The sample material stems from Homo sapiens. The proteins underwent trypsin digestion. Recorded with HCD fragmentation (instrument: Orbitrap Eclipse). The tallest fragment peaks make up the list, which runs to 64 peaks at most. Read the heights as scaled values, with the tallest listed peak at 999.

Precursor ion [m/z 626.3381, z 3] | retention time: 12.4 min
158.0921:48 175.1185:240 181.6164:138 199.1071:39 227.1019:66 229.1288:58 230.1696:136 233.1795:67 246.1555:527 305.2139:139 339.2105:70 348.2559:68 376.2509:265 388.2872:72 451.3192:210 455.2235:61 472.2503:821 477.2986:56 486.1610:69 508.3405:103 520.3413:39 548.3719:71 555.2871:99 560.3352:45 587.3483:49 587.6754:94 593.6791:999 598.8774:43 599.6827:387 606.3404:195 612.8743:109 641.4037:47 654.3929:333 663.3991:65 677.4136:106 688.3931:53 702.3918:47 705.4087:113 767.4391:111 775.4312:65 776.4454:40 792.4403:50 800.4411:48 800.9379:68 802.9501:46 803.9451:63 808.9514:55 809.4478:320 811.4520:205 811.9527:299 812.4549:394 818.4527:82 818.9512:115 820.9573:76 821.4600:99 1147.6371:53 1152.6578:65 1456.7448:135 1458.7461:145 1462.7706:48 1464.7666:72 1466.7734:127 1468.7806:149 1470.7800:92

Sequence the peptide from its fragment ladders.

The precursor at m/z 626.3381, charge 3+, has a neutral mass of 1875.992 Da.

y series, C-terminal residue first, counted from water plus a proton (19.018):
y1 175.1185: +156.1007 = R
y2 246.1555: +71.0370 = A
y4 472.2503: +226.0948 = a gap consistent with E + P
End of the y ladder to MH+: 1404.75 = a stretch that the mass alone does not identify

b series from the N-terminal end, starting value H+ (1.007):
b1 376.2509: +375.2436 = A with the terminal +304.21
b2 477.2986: +101.0477 = T
b3 606.3404: +129.0418 = E
b4 705.4087: +99.0683 = V
b5 792.4403: +87.0316 = S

From b 792.4403, y 472.2503 and the neutral mass: 613.32 = a stretch that the mass alone does not identify

The steps fix (+304.21)-ATEVS[gap 613.32][gap 226.0948]AR, where a mass stands for residues that they leave open.

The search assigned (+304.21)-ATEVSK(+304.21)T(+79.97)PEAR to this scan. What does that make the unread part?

K(+304.21)T(+79.97) accounts for the 613.32 gap (calc. 613.316).
PE accounts for the 226.0948 gap (calc. 226.095).
Peptide mass: 1875.995 Da (calculated).

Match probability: 99%
Fragment matches:
ion	m/z
y1-NH3	158.0921
y1	175.1185
PE-CO internal	199.1071
PE internal	227.1019
y2-NH3	229.1288
y2	246.1555
intact tag	305.2139
a1	348.2559
b1	376.2509
y4-NH3	455.2235
y4	472.2503
b2	477.2986
SK(+304.21) internal	520.3413
y5-H3PO4	555.2871
y8-H3PO4 2+	587.3483
precursor-H3PO4 3+	593.6791
b3	606.3404
b6 2+	612.8743
b7-H3PO4 2+	654.3929
a4	677.4136
y10-H3PO4 2+	702.3918
b4	705.4087
b9-H3PO4 2+	767.4391
b5	792.4403